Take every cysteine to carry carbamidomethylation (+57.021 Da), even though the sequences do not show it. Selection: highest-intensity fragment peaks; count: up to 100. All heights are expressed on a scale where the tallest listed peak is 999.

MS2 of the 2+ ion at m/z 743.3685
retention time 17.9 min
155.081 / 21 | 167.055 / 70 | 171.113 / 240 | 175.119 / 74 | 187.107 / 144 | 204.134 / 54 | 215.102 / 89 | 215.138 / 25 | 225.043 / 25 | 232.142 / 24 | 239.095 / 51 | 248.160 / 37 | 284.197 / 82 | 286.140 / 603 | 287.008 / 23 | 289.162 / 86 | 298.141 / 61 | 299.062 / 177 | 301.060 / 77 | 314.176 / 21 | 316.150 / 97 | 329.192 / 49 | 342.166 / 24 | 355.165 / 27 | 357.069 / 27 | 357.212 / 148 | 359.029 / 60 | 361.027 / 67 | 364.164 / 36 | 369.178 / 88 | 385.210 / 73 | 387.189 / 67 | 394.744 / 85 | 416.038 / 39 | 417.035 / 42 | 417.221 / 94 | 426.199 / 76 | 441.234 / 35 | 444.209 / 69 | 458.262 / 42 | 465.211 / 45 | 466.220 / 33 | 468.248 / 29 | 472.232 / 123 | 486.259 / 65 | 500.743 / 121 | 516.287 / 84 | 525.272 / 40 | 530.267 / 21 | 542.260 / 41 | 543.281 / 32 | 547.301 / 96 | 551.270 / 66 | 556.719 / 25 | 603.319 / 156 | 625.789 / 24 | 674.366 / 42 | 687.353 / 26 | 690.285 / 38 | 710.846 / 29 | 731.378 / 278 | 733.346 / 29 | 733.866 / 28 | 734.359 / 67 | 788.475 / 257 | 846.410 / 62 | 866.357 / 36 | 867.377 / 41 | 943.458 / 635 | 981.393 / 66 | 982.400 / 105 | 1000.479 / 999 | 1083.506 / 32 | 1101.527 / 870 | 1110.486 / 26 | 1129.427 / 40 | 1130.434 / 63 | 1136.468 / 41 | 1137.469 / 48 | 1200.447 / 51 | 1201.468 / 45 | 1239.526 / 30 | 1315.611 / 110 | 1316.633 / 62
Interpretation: no confident match
Precursor neutral mass: 1484.722 Da

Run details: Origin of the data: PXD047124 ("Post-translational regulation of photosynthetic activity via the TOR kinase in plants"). This one is from Nicotiana benthamiana. Recorded for this sample: material: leaf. The peptides come from proteins digested with trypsin. Instrument used: Q Exactive. Fragmentation used: HCD.